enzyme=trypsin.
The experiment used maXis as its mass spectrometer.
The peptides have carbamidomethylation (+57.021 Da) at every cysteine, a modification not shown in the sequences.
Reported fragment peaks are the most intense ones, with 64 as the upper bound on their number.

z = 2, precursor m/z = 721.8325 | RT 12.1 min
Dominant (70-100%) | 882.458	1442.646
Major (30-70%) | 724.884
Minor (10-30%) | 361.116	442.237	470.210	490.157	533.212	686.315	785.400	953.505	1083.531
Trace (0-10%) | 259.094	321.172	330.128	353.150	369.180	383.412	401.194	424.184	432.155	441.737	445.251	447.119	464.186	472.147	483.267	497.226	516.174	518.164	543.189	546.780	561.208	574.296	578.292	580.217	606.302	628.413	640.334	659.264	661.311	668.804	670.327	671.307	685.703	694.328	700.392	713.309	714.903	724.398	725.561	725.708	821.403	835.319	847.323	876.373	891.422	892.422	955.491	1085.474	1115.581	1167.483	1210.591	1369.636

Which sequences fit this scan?
ACEEAPPSAAHFR
Confidence: fairly confident

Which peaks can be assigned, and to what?
361.12: b3, 441.74: y8++, 472.15: b4-H2O, 490.16: b4, 543.19: b5-H2O, 561.21: b5, 606.30: y11++, 686.32: y12++, 713.31: p-NH3++, 785.40: y7, 882.46: y8, 953.51: y9

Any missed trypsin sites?
None were missed.